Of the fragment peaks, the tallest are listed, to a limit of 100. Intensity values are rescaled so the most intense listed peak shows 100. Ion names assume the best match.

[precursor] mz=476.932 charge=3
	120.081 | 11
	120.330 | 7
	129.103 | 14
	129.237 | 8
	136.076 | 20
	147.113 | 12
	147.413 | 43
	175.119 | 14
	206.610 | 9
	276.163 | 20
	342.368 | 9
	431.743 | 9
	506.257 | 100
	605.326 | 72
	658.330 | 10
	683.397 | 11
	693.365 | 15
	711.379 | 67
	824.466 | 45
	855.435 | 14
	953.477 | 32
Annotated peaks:
| m/z | ion |
|---|---|
| 175.119 | y1 +R |
| 276.163 | y2 +T |
| 506.257 | y4 +TE |
| 605.326 | y5 +V |
| 711.379 | b7 |
| 824.466 | b8 +I |
| 693.365 | b7-H2O |
What it could be:
  ALRPDGTIVTETR, 0.90
Share of listed intensity explained: 61% | Backbone bonds with an ion: 5 of 12

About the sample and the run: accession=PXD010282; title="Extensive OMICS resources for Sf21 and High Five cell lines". Organisms in this study: Spodoptera frugiperda and Trichoplusia ni. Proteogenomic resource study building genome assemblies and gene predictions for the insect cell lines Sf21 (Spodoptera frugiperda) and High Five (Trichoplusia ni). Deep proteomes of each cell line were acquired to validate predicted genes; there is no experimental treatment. Conditions of this sample: strain: High Five; material: cells; extract: tryptic peptides, high pH reversed-phase prefractionated; method: MaxQuant Andromeda peak list, HCD FTMS. Proteolytic enzyme: trypsin. Charge deconvolution was applied to those fragments whose charge was readable.